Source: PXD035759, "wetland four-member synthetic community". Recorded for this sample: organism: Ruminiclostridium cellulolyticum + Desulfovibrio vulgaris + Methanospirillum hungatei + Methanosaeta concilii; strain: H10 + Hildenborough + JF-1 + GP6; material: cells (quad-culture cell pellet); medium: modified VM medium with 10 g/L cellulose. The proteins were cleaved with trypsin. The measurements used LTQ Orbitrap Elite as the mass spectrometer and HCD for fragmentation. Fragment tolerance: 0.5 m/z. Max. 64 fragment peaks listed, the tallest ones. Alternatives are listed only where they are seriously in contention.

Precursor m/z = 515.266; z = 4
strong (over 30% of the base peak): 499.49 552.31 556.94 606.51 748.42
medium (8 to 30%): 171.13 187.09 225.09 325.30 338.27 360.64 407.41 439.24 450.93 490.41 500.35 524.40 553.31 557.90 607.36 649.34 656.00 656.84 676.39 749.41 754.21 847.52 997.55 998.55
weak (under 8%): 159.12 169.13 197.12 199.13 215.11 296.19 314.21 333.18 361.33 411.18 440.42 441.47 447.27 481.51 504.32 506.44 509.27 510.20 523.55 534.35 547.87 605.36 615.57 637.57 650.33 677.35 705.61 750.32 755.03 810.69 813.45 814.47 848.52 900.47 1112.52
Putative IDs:
1. DVSHLPVVVDPSHATGNWK: 0.99
Elemental formula: C92H140N26O28; Matched intensity: 77%; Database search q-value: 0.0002; Species: Ruminiclostridium cellulolyticum; Stretches of unproven order: D1-V2, S3-H4, N17-K19
Peak assignments:
* 159.12 = imm. W
* 187.09 = a(2)
* 197.12 = b(2)-18
* 215.11 = b(2)
* 325.30 = b(6)^2+
* 407.41 = y(7)^2+
* 439.24 = b(4)
* 447.27 = y(3)
* 450.93 = y(8)^2+
* 490.41 = y(9)-18^2+
* 499.49 = y(9)^2+
* 504.32 = y(4)
* 524.40 = a(5)
* 534.35 = b(5)-18
* 547.87 = y(10)-18^2+
* 552.31 = b(5)
* 553.31 = b(5) isotope
* 556.94 = y(10)^2+
* 605.36 = y(5)
* 606.51 = y(11)^2+
* 649.34 = b(6)
* 650.33 = b(6) isotope
* 656.00 = y(12)^2+
* 676.39 = y(6)
* 677.35 = y(6) isotope
* 705.61 = y(13)^2+
* 748.42 = b(7)
* 749.41 = b(7) isotope
* 754.21 = y(14)^2+
* 810.69 = y(15)^2+
* 813.45 = y(7)
* 814.47 = y(7) isotope
* 847.52 = b(8)
* 848.52 = b(8) isotope
* 900.47 = y(8)
* 997.55 = y(9)
* 998.55 = y(9) isotope
* 1112.52 = y(10)